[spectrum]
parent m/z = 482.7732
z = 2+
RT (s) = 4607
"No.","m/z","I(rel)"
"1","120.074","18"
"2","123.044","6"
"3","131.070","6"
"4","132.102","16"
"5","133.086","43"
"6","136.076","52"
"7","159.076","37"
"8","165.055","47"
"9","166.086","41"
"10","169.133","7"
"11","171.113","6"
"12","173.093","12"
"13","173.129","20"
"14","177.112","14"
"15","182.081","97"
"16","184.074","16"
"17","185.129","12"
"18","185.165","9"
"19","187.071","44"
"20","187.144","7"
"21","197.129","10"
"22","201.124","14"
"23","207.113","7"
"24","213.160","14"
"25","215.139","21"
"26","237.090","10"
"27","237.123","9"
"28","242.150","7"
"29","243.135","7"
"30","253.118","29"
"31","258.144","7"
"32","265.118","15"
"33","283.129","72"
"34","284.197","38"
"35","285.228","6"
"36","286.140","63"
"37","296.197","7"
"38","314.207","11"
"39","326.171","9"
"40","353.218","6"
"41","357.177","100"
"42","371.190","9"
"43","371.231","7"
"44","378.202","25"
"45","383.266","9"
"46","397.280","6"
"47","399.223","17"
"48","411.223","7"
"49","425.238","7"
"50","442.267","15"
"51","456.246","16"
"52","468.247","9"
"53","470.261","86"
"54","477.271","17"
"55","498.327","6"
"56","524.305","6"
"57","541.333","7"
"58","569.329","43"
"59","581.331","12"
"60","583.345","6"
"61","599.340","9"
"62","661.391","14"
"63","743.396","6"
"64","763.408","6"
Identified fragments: y1 +Y = 182.081 | y2 +T = 283.129 | b2 +DA = 187.071 | b3 +V = 286.140 | b4 +A = 357.177 | b5 +I = 470.261 | b6 +V = 569.329 | y2-H2O = 265.118 | y3-H2O = 378.202 | y4-H2O = 477.271 | y6-H2O = 661.391 | a2 = 159.076 | a3 = 258.144 | a5 = 442.267 | a6 = 541.333 | AV internal = 171.113 | AI internal = 185.129 | IV-CO internal = 185.165 | LT-CO internal = 187.144 | LT-H2O internal = 197.129 | IV internal = 213.160 | LT internal = 215.139 | AVA internal = 242.150 | VAI internal = 284.197 | VLT-H2O internal = 296.197 | VLT internal = 314.207 | VAIV internal = 383.266 | AIVL internal = 397.280 | imm(Y) = 136.076
First choice: DAVAIVLTY (almost certain)
Modifications: none | Chemical formula: C45H73N9O14 | Calculated monoisotopic mass: 963.5277 Da | Share of listed intensity explained: 65% | Cleavages seen: 7 of 8 | From protein: Sodium/hydrogen exchanger 9 (SLC9A9, Q8IVB4) | Organism: Homo sapiens | Order taken from the database: D1-A2

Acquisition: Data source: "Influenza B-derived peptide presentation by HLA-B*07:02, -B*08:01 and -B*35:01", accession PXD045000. The analysed material came from Homo sapiens. Recorded for this sample: strain: C1R.B*35:01; material: B-lymphoblastoid cells; genotype: transfected with HLA-B*35:01; treatment: uninfected; extract: HLA class I peptides immunopurified with W6/32 antibody; fraction: pool 9. Was there a digestion step? No, the peptides were measured without protease treatment. Data acquired on Q Exactive.